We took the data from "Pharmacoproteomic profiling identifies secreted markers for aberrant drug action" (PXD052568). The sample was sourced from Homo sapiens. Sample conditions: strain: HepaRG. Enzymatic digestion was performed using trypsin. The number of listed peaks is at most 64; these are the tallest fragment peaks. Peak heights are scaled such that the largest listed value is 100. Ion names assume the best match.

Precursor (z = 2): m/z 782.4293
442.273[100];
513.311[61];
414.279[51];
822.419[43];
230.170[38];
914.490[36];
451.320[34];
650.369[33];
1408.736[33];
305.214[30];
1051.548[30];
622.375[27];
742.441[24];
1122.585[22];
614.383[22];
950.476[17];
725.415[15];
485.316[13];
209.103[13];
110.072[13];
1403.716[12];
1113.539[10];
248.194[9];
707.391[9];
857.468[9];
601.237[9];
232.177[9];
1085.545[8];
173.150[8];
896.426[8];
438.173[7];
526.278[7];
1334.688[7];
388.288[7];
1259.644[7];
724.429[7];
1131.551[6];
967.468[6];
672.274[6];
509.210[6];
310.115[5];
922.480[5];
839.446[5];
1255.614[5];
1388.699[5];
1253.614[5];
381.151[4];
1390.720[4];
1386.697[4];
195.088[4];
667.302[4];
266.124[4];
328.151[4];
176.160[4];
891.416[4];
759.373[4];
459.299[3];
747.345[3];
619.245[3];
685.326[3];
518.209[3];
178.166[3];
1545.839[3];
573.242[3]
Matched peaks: b1 = 442.273, b2 = 513.311, a1 = 414.279, b5 = 822.419, y5 = 914.490, y1 = 451.320, b3 = 650.369, whole tag = 305.214, y6 = 1051.548, a3 = 622.375, y3 = 742.441, y7 = 1122.585, y2 = 614.383, b6 = 950.476, y3-17 = 725.415, a2 = 485.316, internal AH = 209.103, immonium H = 110.072, b7 = 1113.539, b4 = 707.391, y4 = 857.468, a7 = 1085.545, internal HGDQ = 438.173, y6^2 = 526.278, y3-18 = 724.429, internal HGD = 310.115, a6 = 922.480, internal AHGD = 381.151, internal HG = 195.088, internal AHG = 266.124
Suggested sequence: (+304.21)-HAHGDQYK(+304.21) (0.99)
PTMs: a TMTpro tag on the N-terminus and a TMTpro tag on K8 | Formula: C57[13C]14H108N16[15N]4O19 | Error: -0.7 ppm | Share of listed intensity explained: 73% | Bonds covered: 7 of 7 | Protein match: Isocitrate dehydrogenase [NADP], mitochondrial (IDH2, P48735) | Organism: Homo sapiens | Order taken from the database: none